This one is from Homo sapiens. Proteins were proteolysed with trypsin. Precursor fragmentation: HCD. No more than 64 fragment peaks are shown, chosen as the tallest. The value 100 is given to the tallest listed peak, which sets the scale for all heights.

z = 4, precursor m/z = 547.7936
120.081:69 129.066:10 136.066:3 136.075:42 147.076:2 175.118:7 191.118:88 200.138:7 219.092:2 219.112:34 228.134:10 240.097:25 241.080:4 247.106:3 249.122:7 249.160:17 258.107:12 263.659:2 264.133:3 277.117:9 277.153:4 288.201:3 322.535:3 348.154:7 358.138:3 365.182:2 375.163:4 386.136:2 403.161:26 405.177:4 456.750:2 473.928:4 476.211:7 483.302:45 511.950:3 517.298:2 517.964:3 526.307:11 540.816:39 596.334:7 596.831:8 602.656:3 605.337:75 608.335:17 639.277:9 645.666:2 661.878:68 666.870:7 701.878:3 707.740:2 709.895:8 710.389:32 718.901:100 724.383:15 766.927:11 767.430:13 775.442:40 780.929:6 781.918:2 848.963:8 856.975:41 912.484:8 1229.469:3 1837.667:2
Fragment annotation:
ion	m/z
y1+	175.118
y2+	288.201
y4+	526.307
y4++	263.659
y8++	483.302
y8+++	322.535
y9++	540.816
y10++	605.337
y11++	661.878
y12++	718.901
y13++	775.442
y13+++	517.298
y14++	856.975
b2+	219.112
b3+	348.154
b4+	476.211
b5+	639.277
y10-H2O++	596.334
y12-H2O++	709.895
y12-NH3++	710.389
y13-NH3++	766.927
y15-NH3++	912.484
a2+	191.118
internal-LN-CO	200.138
internal-LN	228.134
internal-EQ-H2O	240.097
internal-FE-CO	249.122
internal-YL-CO	249.160
internal-EQ	258.107
internal-FE	277.117
internal-YL	277.153
internal-FEQ	405.177
immonium F	120.081
immonium Y	136.075
y10-H2O++ iso1	596.831
y13-NH3++ iso1	767.430
Best match: AFEQYLNLEDGRLLTHLR
Confidence in the match: confident
Lower-ranked matches: -
Modified residues: none; Formula: C98H154N28O29; Calculated mass: 2187.1437 Da; Intensity explained: 86%; Bond coverage: 12 of 17; Species: Homo sapiens; Order taken from the database: A1-F2, G11-L14, T15-H16